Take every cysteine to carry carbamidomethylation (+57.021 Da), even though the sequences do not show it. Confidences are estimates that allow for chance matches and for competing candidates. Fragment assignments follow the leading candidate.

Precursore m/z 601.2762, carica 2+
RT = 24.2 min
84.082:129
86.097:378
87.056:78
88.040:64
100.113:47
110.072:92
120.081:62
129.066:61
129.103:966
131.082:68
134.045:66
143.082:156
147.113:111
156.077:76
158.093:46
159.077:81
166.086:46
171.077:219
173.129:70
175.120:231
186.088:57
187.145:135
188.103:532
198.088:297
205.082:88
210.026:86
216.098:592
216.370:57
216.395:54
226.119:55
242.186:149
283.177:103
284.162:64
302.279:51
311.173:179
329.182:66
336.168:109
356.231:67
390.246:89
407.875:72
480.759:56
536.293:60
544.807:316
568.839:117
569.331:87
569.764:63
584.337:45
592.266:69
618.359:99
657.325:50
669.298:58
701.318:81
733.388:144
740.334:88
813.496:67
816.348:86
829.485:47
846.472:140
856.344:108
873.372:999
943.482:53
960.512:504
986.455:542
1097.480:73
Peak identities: 86.097 immonium L/I, 87.056 a1, 88.040 immonium D, 134.045 y1, 158.093 internal NA-CO, 186.088 internal NA, 188.103 a2, 198.088 b2-H2O, 205.082 y2, 216.098 b2, 311.173 b3-H2O, 329.182 b3, 592.266 precursor-H2O++, 657.325 b6, 701.318 y6, 816.348 y7, 856.344 y8-NH3, 873.372 y8, 986.455 y9
Matches:
1) NTIGDRPENAD (0.99)
Modified residues: none | Formula: C47H76N16O21 | Error: +0.6 ppm | Explained intensity: 44% | Bond coverage: 7 of 10 | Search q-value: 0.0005 | Cleavage: one end was not made by the enzyme

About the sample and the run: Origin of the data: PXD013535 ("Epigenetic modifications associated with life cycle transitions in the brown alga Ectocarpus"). Sample: Ectocarpus siliculosus. Peptides were generated by digestion with trypsin. Fragment spectra were generated by HCD and measured on Q Exactive HF-X.